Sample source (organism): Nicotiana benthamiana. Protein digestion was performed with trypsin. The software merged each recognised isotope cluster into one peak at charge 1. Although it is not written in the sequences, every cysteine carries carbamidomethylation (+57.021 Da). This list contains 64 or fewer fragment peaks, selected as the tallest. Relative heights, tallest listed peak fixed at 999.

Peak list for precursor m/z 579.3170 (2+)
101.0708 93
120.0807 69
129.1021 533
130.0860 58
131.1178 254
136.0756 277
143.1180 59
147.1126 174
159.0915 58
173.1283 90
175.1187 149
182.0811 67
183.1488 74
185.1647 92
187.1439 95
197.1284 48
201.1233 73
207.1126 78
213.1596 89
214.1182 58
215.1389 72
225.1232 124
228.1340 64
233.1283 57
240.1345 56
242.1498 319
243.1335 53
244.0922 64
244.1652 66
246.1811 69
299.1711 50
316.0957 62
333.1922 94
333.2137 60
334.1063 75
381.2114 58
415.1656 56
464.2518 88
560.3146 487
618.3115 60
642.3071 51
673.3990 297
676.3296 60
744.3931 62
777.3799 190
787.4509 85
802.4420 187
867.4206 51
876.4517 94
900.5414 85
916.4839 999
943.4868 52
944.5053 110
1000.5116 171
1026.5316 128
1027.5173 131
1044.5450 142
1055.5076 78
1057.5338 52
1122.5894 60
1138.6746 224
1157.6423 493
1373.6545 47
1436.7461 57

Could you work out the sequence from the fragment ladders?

The precursor at m/z 579.3170, charge 2+, has a neutral mass of 1156.619 Da.

The y series goes from the C-terminus, and its starting value is water plus a proton (19.018):
y1 175.1187: +156.1009 = R
y(n) 560.3146: +385.1959 = an open gap
y(n) 673.3990: +113.0844 = L/I
y(n) 802.4420: +129.0430 = E
y(n) 916.4839: +114.0419 = N
y(n) 1044.5450: +128.0611 = Q
Delta (MH+ - last y): 113.08 = L/I

Combined: LQNEL[385.1959 Da]R. These steps give only the mass of each gap. L stands for leucine or isoleucine, which have the same mass.

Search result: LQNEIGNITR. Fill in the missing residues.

GNIT accounts for the 385.1959 gap (calc. 385.196).
The whole peptide comes to 1156.620 Da, against 1156.619 measured.

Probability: 99%
Fragment matches: 916.48 [y8]; 560.31 [y5]; 242.15 [b2]; 673.40 [y6]; 802.44 [y7]; 175.12 [y1]; 1044.55 [y9]; 1027.52 [y9-NH3]; 1026.53 [y9-H2O]; 225.12 [b2-NH3]; 101.07 [immonium Q]